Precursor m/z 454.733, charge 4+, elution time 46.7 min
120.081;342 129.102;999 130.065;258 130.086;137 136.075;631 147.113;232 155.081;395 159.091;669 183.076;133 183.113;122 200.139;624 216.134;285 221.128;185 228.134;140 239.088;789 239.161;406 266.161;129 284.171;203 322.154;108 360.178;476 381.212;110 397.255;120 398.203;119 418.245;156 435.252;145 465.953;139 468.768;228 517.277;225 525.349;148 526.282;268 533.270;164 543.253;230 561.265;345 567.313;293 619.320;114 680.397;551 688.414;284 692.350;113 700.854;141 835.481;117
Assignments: 147.113 -> y1, 284.171 -> y2, 397.255 -> y3, 525.349 -> y4, 688.414 -> y5, 835.481 -> y6, 418.245 -> y6++, 468.768 -> y7++, 526.282 -> y8++, 619.320 -> y9++, 700.854 -> y10++, 129.102 -> y1-H2O, 130.086 -> y1-NH3, 266.161 -> y2-H2O, 517.277 -> y8-H2O++, 183.076 -> b2-H2O, 398.203 -> b4-H2O, 561.265 -> b5-H2O, 216.134 -> SK internal, 120.081 -> imm(F), 136.075 -> imm(Y), 159.091 -> imm(W)
Top hit: EASKYWDTFYKIHK (confidence 0.99)
PTMs: none | Elemental formula: C87H122N20O23 | Monoisotopic mass: 1814.8992 Da | Intensity explained: 53% | Backbone bonds with an ion: 10 of 13 | Source protein: tRNA N(3)-cytidine methyltransferase METTL8, mitochondrial (METTL8, Q9H825) | Location: 84-97 | Taxon: Homo sapiens | Order not fixed by the main ion series: E1-K4

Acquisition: Material from Homo sapiens was analysed. The digest was prepared with trypsin. Fragmentation mode: HCD.